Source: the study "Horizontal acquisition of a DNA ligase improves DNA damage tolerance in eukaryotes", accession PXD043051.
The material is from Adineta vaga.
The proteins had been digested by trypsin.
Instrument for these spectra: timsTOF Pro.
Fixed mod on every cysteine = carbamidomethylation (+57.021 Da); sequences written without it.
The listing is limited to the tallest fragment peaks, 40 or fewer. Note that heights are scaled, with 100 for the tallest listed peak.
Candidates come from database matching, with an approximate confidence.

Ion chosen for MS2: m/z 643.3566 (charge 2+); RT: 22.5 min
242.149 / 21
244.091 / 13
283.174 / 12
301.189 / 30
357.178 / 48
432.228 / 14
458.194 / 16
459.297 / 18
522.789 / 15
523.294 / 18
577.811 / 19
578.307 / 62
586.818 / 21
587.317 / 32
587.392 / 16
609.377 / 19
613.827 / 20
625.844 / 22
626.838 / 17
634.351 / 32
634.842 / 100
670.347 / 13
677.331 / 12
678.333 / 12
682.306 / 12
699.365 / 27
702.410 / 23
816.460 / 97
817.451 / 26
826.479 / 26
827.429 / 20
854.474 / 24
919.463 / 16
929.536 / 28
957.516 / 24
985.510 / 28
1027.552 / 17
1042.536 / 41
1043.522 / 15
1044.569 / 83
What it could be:
- LQDLNDKLQAK, probable
Modifications: none
Chemical formula: C55H96N16O19
Error: -4.0 ppm
Intensity explained: 60%
Neutral mass: 1284.699 Da
Order taken from the database: L8-K11
Labelled peaks:
* 634.842 = prec-17^2
* 816.460 = y7
* 1044.569 = y9
* 578.307 = y10-17^2
* 357.178 = b3
* 634.351 = prec-18^2
* 929.536 = y8
* 702.410 = y6
* 242.149 = b2
* 586.818 = y10^2
* 827.429 = b7
* 577.811 = y10-18^2
* 523.294 = y9^2 M+1
* 459.297 = y4
* 1027.552 = y9-17
* 587.392 = y5
* 522.789 = y9^2
* 244.091 = internal QD
* 682.306 = b6-17